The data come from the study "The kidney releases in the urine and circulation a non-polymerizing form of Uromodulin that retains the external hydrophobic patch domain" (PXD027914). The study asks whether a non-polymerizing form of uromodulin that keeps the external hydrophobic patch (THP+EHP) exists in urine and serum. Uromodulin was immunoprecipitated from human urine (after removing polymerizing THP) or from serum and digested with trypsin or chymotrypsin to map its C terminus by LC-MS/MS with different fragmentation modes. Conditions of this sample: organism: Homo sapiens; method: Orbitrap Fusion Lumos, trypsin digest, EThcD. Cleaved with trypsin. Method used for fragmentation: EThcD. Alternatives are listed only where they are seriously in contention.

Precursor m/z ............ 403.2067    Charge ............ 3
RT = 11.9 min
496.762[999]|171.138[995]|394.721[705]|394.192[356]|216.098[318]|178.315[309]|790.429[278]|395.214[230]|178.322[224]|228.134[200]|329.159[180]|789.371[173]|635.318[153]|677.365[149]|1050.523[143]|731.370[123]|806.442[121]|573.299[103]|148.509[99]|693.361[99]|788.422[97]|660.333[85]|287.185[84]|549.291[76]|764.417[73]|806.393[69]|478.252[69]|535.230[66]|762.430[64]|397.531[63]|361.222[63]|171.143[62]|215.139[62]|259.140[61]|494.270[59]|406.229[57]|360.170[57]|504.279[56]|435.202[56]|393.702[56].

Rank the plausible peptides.
SQPDKSAFATR (confidence 0.99)

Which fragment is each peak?
216.098 [b2+]; 259.140 [y2-NH3+]; 397.531 [parent-NH3+++]; 478.252 [z4+]; 494.270 [y4+]; 496.762 [y9++]; 549.291 [z5+]; 573.299 [c5+]; 635.318 [y6-NH3+]; 660.333 [c6+]; 731.370 [c7+]; 762.430 [y7-H2O+]; 764.417 [z7+]; 1050.523 [c10+]